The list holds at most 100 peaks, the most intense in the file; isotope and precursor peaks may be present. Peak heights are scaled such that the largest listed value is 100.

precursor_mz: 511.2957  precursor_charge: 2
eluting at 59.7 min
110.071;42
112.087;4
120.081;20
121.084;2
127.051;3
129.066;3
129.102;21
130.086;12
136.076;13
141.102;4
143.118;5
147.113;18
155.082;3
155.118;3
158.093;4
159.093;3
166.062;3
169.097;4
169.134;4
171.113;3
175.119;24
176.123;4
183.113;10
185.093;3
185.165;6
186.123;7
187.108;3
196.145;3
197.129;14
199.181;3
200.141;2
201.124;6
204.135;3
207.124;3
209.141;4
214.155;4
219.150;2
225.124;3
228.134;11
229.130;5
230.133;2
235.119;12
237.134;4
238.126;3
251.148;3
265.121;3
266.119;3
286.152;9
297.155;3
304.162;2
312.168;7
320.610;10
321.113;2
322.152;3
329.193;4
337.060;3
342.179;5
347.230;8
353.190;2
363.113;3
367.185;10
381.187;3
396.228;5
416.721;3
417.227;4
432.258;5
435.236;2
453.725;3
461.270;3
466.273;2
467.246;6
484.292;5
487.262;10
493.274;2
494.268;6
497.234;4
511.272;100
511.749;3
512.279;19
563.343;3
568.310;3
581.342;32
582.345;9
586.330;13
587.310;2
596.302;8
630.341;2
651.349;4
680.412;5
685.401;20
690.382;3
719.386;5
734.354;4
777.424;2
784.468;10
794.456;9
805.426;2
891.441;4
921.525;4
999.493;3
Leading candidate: GGLNVPHSIK
Estimated probability: 0.99
Modified residues: none
Molecular formula: C45H76N14O13
Monoisotopic mass: 1020.5716 Da
Error: +5.1 ppm
Bonds covered: 6 of 9
Protein's organism: Bombyx mori
Observed mass: 1020.577 Da
Fragment matches: 110.071 [immonium H] | 129.102 [y1-H2O+] | 130.086 [y1-NH3+] | 147.113 [y1+] | 200.141 [a3+] | 228.134 [b3+] | 322.152 [int PHS] | 342.179 [b4+] | 347.230 [y3+] | 435.236 [int PHSI] | 484.292 [y4+] | 581.342 [y5+] | 582.345 [y5+ 13C] | 680.412 [y6+] | 777.424 [y7-NH3+] | 794.456 [y7+]

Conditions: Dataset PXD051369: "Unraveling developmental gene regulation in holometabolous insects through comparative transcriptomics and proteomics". Sample origin: Bombyx mori. Protein digestion was performed with trypsin. The peptide ions were fragmented by HCD; the mass spectrometer was Orbitrap Exploris 480.